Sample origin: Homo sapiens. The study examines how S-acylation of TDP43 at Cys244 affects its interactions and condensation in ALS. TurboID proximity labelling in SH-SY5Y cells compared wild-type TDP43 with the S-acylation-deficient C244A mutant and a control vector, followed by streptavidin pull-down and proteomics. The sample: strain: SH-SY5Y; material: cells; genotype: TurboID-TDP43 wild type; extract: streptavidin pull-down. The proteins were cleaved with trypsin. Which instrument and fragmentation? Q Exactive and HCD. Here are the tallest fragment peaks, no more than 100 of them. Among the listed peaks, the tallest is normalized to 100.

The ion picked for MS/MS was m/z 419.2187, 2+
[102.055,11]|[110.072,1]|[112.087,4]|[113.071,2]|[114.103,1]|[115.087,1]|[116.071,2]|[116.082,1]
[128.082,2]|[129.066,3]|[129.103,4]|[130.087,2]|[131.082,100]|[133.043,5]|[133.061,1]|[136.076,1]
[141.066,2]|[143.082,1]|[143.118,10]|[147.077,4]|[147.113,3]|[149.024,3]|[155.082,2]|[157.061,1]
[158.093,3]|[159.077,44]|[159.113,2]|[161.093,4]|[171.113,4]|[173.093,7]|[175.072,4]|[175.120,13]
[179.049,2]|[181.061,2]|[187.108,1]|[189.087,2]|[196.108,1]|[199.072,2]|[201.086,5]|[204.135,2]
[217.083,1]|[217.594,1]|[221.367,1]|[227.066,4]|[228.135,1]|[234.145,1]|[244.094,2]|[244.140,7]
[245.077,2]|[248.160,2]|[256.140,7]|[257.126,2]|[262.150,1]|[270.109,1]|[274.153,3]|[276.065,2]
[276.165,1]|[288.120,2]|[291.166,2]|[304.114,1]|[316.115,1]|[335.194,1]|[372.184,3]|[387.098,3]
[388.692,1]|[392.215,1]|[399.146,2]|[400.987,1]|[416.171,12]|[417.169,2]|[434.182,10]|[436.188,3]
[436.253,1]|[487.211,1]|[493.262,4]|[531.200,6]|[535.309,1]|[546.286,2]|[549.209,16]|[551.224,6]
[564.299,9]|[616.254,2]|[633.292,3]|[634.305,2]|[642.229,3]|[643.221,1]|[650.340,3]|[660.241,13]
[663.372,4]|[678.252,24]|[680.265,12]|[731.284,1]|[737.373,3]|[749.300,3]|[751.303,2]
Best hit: SSVATTSGK 90%
PTMs: none; Elemental formula: C33H60N10O15; Monoisotopic mass: 836.4240 Da; Precursor mass error: -1.3 ppm; Explained intensity: 10%; Bonds covered: 7 of 8; Protein: Ubiquitin-associated protein 2-like (UBAP2L, Q14157); Residues: 778-786
Peak annotations:
y1-18 129.103
y1-17 130.087
a2 147.077
y1 147.113
b2-18 157.061
b2 175.072
y2-17 187.108
y2 204.135
y3 291.166
y4 392.215
y5 493.262
y6-18 546.286
y6 564.299
b7 634.305
y7 663.372
Further peaks fit a co-eluting peptide: TSDVTSTK (2+, m/z 419.71): b2 189.087, y2 248.160, b3 304.114, y3 335.194, y5 535.309, y6 650.340, y7 737.373